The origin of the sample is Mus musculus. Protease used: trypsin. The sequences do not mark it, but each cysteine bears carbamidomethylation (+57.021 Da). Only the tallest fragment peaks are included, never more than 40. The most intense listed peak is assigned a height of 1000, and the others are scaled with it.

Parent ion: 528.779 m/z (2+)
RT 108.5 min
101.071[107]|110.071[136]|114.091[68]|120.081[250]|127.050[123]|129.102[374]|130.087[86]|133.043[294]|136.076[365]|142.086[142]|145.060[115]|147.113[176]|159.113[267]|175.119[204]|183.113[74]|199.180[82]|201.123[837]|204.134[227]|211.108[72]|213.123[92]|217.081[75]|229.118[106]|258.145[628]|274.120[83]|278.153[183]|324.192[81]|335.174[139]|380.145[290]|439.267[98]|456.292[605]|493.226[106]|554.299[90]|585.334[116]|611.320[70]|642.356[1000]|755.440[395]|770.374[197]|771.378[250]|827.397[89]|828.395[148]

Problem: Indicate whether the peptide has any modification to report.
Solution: Yes, the peptide carries formylation on the N-terminus.

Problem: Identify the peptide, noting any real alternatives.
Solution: [+27.9949]-LCLGEPLAR
Probability: 90%

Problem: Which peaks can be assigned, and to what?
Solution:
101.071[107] [none]|110.071[136] [none]|114.091[68] [a1]|120.081[250] [none]|127.050[123] [none]|129.102[374] [none]|130.087[86] [none]|133.043[294] [Imm-C(cam)]|136.076[365] [none]|142.086[142] [b1]|145.060[115] [none]|147.113[176] [none]|159.113[267] [none]|175.119[204] [y1]|183.113[74] [none]|199.180[82] [none]|201.123[837] [none]|204.134[227] [none]|211.108[72] [none]|213.123[92] [none]|217.081[75] [none]|229.118[106] [none]|258.145[628] [none]|274.120[83] [a2]|278.153[183] [none]|324.192[81] [none]|335.174[139] [none]|380.145[290] [none]|439.267[98] [y4-17]|456.292[605] [y4]|493.226[106] [none]|554.299[90] [none]|585.334[116] [y5]|611.320[70] [none]|642.356[1000] [y6]|755.440[395] [y7]|770.374[197] [none]|771.378[250] [none]|827.397[89] [none]|828.395[148] [none]